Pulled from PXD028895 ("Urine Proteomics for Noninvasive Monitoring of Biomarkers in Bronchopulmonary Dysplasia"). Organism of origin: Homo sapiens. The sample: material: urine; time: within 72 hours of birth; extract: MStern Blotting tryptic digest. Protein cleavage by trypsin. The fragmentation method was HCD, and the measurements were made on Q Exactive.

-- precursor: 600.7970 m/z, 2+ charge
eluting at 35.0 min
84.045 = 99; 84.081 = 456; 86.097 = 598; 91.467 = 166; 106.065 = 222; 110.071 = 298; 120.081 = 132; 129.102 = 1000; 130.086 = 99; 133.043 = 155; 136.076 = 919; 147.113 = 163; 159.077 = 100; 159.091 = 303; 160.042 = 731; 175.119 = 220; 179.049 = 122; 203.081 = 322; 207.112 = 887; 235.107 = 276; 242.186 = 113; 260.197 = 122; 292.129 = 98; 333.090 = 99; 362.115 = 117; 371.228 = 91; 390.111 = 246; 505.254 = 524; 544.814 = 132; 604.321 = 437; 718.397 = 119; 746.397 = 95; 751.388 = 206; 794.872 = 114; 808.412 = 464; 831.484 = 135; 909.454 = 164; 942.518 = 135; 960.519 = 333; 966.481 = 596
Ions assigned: 136.076 -> immonium Y; 207.112 -> a2; 86.097 -> immonium L/I; 966.481 -> y9; 505.254 -> y4; 808.412 -> y7; 604.321 -> y5; 235.107 -> b2; 175.119 -> y1; 751.388 -> y6; 909.454 -> y8; 133.043 -> immonium C(cam); 120.081 -> immonium F; 159.077 -> internal-GT; 292.129 -> b3
Possible identities: {"AYGTGFVGC[Carbamidomethyl]LR": "firm"}
Modified residues: carbamidomethylation on C9 | Chemical formula: C53H81N15O15S | Error: +3.1 ppm | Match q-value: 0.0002 | Protein: Agrin (AGRN, O00468) | Position in protein: 2031-2041 | Taxon: Homo sapiens | Order not shown by the fragments: A1-Y2, G8-L10
Likely co-fragmented peptide: LKELTLEDLK (2+, m/z 601.35): 147.113 -> y1; 242.186 -> b2; 260.197 -> y2; 371.228 -> b3; 718.397 -> y6; 831.484 -> y7; 942.518 -> b8; 960.519 -> y8